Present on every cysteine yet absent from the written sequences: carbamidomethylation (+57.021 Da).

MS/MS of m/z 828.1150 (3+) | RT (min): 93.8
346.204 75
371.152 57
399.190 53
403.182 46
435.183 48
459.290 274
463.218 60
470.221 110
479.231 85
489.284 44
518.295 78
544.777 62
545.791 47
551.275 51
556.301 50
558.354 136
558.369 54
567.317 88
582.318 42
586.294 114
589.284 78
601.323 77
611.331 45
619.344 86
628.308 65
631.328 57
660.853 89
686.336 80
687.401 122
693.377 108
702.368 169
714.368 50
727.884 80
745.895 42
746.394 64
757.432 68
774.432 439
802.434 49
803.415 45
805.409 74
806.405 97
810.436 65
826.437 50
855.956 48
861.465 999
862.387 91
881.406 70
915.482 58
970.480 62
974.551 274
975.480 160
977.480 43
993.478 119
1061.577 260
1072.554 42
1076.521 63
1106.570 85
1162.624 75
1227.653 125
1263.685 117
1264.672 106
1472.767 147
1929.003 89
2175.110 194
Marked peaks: y3 = 346.204, y4 = 459.290, y5 = 558.354, y6 = 687.401, y7 = 774.432, y8 = 861.465, y9 = 974.551, y10 = 1061.577, y11 = 1162.624, y12 = 1263.685, b5 = 518.295, b6 = 619.344, b8 = 805.409, b10 = 993.478, b11 = 1106.570, b6-H2O = 601.323, b10-H2O = 975.480, SSEV internal = 403.182, FTAD internal = 435.183
Match: LLSGFTADTSLLTTSISSEVLAQK 99%
Mods: none
Molecular formula: C109H184N26O39
Precursor error: +0.7 ppm
Share of listed intensity explained: 51%
Source protein: Alpha-2-macroglobulin-like isoform X1 (LOC113115114, A0A6P6R097)
Residues: 1345-1368
Residues the ladder does not order: L1-F5, A7-D8, T9-S10, A22-K24

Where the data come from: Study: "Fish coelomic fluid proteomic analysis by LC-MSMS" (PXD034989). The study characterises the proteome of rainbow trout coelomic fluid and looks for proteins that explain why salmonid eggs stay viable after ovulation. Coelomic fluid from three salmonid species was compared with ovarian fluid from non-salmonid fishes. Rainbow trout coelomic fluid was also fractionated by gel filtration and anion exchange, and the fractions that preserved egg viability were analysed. The peptides result from digestion with trypsin. The instrument used was timsTOF Pro.